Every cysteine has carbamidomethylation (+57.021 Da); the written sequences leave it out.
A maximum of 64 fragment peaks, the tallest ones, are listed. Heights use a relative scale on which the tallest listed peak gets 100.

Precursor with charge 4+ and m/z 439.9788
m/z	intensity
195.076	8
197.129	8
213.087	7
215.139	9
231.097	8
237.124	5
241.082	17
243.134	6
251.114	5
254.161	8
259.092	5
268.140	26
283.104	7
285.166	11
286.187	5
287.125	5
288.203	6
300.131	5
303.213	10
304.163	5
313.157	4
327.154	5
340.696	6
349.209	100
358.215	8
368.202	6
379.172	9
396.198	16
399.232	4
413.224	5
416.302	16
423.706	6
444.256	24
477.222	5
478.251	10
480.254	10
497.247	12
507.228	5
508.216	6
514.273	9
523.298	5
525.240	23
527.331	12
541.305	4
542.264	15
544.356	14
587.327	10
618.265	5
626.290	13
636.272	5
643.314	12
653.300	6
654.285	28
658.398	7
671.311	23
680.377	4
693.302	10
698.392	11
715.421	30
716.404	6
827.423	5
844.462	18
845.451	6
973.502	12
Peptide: QRQEEIEEGNQLRK
Reliability: 99%
Modified residues: none
Monoisotopic mass: 1755.8864 Da
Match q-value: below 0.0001
Neutral mass: 1755.886 Da
Peak labels: EI-28 internal = 215.139; EE-28 internal = 231.097; EE-18 internal = 241.082; EI internal = 243.134; EE internal = 259.092; b2-17 = 268.140; b2 = 285.166; y2-17 = 286.187; GNQ internal = 300.131; y2 = 303.213; b5-18^2 = 327.154; y6^2 = 358.215; b3-17 = 396.198; b3 = 413.224; y3 = 416.302; y8-18^2 = 478.251; a4 = 514.273; b4-17 = 525.240; y4-17 = 527.331; b4 = 542.264; y4 = 544.356; a5 = 643.314; b5-18 = 653.300; b5-17 = 654.285; y5 = 658.398; b5 = 671.311; y6-17 = 698.392; y6 = 715.421; y7 = 844.462; y8 = 973.502

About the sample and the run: Biological source: Leishmania mexicana MHOM/GT/2001/U1103. Proteins were digested with trypsin. The fragmentation method was HCD, and the measurements were made on Q Exactive.